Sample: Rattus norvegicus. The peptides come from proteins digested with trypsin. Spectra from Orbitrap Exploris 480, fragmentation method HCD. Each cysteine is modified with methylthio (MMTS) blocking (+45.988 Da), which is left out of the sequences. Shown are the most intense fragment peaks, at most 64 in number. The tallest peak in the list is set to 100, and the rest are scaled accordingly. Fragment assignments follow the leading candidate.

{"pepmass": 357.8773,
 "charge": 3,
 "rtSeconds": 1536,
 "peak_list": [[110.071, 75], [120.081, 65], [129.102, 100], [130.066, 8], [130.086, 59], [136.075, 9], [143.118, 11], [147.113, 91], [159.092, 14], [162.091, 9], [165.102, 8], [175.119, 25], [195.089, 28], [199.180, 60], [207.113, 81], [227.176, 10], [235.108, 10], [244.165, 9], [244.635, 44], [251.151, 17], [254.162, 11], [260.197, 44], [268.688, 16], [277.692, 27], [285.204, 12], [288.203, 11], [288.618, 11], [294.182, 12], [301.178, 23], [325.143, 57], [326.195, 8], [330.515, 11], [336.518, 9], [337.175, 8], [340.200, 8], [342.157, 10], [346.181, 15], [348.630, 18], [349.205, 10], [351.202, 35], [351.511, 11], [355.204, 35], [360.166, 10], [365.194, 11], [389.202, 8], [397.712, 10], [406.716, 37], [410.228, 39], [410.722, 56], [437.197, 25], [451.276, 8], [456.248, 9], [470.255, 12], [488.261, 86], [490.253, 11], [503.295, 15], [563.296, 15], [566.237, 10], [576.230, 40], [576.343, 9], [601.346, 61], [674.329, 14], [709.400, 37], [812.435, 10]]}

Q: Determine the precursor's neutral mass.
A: 1070.610 Da, which is the difference m/z − 1.00728 multiplied by 3.

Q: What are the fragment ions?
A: {"147.113": "y1 +K", "260.197": "y2 +L", "490.253": "y4 +DD", "285.204": "b2 +RK", "349.205": "b6++", "812.435": "b7 +D", "406.716": "b7++", "129.102": "y1-H2O", "130.086": "y1-NH3", "337.175": "y6-NH3++", "451.276": "b4-H2O", "340.200": "b6-H2O++", "397.712": "b7-H2O++"}

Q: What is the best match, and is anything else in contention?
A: {"RKPSLDDLK": "almost certain, 98%"}